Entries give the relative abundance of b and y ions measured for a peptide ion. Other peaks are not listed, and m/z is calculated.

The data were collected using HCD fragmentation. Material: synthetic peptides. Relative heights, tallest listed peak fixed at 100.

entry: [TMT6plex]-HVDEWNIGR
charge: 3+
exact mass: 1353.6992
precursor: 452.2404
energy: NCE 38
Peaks
"175.119","24" y1
"184.118","13" b1²⁺
"232.140","25" y2
"233.652","3" b2²⁺
"291.166","60" b3²⁺
"345.224","29" y3
"355.687","11" b4²⁺
"367.229","100" b1
"448.727","1" b5²⁺
"459.267","53" y4
"466.298","15" b2
"505.748","1" b6²⁺
"581.324","42" b3
"645.347","18" y5
"710.367","23" b4
"774.389","7" y6
"889.416","4" y7

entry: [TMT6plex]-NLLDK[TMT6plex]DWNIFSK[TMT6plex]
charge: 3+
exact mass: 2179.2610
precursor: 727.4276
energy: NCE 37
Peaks
"344.213","24" b1
"376.276","16" y1
"457.297","18" b2
"463.308","30" y2
"521.837","6" b5²⁺
"570.381","11" b3
"579.350","100" b6²⁺
"610.376","49" y3
"672.390","12" b7²⁺
"685.408","43" b4
"723.460","19" y4
"729.411","63" b8²⁺
"748.437","43" y8²⁺
"785.953","22" b9²⁺
"805.951","9" y9²⁺
"837.503","17" y5
"859.488","11" b10²⁺
"862.493","11" y10²⁺
"903.004","4" b11²⁺
"919.035","9" y11²⁺
"1023.582","30" y6
"1138.609","6" y7
"1157.693","6" b6
"1457.815","3" b8
"1570.899","1" b9

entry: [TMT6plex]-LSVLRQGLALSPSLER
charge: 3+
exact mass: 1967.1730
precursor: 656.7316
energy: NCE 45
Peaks
"175.119","100" y1
"301.169","3" y5²⁺
"304.162","9" y2
"343.254","32" b1
"399.774","11" b5²⁺
"417.246","6" y3
"430.286","44" b2
"492.314","9" b7²⁺
"504.278","8" y4
"529.355","61" b3
"548.856","15" b8²⁺
"601.330","31" y5
"640.916","22" b10²⁺
"642.439","32" b4
"663.878","2" y12²⁺
"684.432","26" b11²⁺
"688.362","27" y6
"720.420","2" y13²⁺
"732.959","3" b12²⁺
"776.475","7" b13²⁺
"798.540","5" b5
"801.446","22" y7
"813.470","6" y15²⁺
"872.484","31" y8
"897.538","4" b15²⁺
"983.620","4" b7
"985.568","7" y9
"1042.589","23" y10
"1096.704","8" b8
"1167.741","7" b9
"1170.648","17" y11
"1367.857","5" b11

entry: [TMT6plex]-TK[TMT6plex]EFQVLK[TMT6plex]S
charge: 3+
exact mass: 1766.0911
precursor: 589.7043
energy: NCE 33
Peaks
"331.218","5" b1
"344.742","11" b2²⁺
"409.263","54" b3²⁺
"463.308","34" y2
"482.797","39" b4²⁺
"546.826","100" b5²⁺
"576.392","42" y3
"596.361","59" b6²⁺
"652.903","34" b7²⁺
"675.460","23" y4
"718.948","9" y8²⁺
"803.519","11" y5
"817.518","2" b3
"950.587","9" y6
"1191.714","2" b6
"1304.798","2" b7

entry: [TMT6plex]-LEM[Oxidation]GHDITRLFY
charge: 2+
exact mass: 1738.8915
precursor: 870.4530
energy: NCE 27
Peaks
"343.254","19" b1
"472.297","23" b2
"598.335","6" y4
"619.332","7" b3
"649.840","24" b9²⁺
"676.354","6" b4
"699.382","18" y5
"706.382","19" b10²⁺
"779.916","56" b11²⁺
"812.466","100" y6
"927.493","19" y7
"928.440","58" b6
"1041.524","7" b7
"1064.552","11" y8
"1121.574","14" y9
"1268.609","18" y10
"1397.652","12" y11

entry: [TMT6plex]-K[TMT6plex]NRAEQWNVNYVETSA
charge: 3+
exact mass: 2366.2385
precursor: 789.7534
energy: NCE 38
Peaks
"177.087","16" y2
"429.290","1" b3²⁺
"587.428","1" b1
"593.359","8" b6²⁺
"686.398","8" b7²⁺
"743.420","61" b8²⁺
"792.954","25" b9²⁺
"849.976","100" b10²⁺
"931.507","21" b11²⁺
"981.042","5" b12²⁺
"1045.563","3" b13²⁺
"1057.652","1" b5

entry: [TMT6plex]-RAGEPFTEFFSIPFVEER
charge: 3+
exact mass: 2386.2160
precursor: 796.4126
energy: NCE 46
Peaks
"175.119","100" y1
"193.639","6" b1²⁺
"229.158","2" b2²⁺
"257.669","14" b3²⁺
"304.162","91" y2
"322.190","68" b4²⁺
"370.716","94" b5²⁺
"386.271","19" b1
"388.701","3" y6²⁺
"433.204","16" y3
"444.250","46" b6²⁺
"445.243","11" y7²⁺
"457.308","4" b2
"494.774","42" b7²⁺
"514.330","11" b3
"532.273","27" y4
"559.296","98" b8²⁺
"632.830","22" b9²⁺
"643.372","55" b4
"679.341","34" y5
"706.364","4" b10²⁺
"740.425","5" b5
"749.880","2" b11²⁺
"776.394","83" y6
"887.494","10" b6
"889.478","7" y7
"976.510","18" y8
"988.541","6" b7
"1117.584","24" b8
"1123.578","9" y9
"1264.652","2" b9
"1270.647","3" y10
"1399.689","2" y11